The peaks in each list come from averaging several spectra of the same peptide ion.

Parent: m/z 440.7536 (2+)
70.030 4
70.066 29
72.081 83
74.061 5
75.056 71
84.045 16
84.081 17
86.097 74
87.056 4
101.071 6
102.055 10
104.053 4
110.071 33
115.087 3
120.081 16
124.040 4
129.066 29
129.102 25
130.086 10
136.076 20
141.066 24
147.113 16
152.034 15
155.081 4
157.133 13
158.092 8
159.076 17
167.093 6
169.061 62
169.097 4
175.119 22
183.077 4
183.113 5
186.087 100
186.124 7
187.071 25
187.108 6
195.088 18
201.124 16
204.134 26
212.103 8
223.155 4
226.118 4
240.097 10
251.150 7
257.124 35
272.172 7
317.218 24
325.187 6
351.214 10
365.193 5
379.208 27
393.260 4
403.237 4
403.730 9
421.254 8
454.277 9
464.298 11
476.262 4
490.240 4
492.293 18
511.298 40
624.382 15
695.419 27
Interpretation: GQAIGHIGK (high)
Calculated monoisotopic mass: 879.4926 Da | Share of listed intensity explained: 56%
Annotated peaks: {"147.113": "y1", "204.134": "y2", "317.218": "y3", "454.277": "y4", "511.298": "y5", "624.382": "y6", "695.419": "y7", "186.087": "b2", "257.124": "b3", "129.102": "y1-H2O", "130.086": "y1-NH3", "186.124": "y2-H2O", "187.108": "y2-NH3", "403.730": "y8-NH3^2+", "169.061": "b2-NH3", "240.097": "b3-NH3", "158.092": "a2", "167.093": "internal GH-CO", "195.088": "internal GH", "223.155": "internal HI-CO", "251.150": "internal HI", "365.193": "internal GHIG", "379.208": "internal AIGH", "421.254": "internal IGHI", "84.045": "imm. Q-NH3", "84.081": "imm. K-NH3", "86.097": "imm. L/I", "101.071": "imm. Q", "110.071": "imm. H"}

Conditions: The sample under study is from Escherichia coli. Fragmentation mode: HCD.